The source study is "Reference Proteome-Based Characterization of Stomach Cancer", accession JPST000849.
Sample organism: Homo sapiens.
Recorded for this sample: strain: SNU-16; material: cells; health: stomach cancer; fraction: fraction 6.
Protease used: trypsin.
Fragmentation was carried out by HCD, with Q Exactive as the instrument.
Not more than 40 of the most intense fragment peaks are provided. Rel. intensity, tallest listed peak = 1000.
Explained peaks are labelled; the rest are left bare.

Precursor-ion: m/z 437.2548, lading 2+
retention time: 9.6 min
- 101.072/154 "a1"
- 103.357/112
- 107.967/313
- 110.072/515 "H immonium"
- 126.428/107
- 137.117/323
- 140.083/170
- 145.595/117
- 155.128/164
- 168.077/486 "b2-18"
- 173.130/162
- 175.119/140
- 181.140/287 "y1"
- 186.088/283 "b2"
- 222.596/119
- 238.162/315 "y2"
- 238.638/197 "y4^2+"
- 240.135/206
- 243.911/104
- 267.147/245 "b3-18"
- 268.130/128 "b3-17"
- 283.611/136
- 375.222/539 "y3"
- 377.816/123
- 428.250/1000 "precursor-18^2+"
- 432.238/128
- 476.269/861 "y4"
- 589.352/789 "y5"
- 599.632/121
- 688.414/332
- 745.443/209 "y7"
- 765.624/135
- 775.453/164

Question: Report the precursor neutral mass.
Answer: The expression (m/z − 1.00728) × 2 evaluates to 872.495 Da.

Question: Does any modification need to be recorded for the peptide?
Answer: Yes. On the peptide: a heavy SILAC label on R8.

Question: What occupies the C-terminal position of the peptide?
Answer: Arginine, i.e. R.

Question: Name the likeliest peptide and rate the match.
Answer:
#1 QGVLTHGR(+6) (near certain, 99%)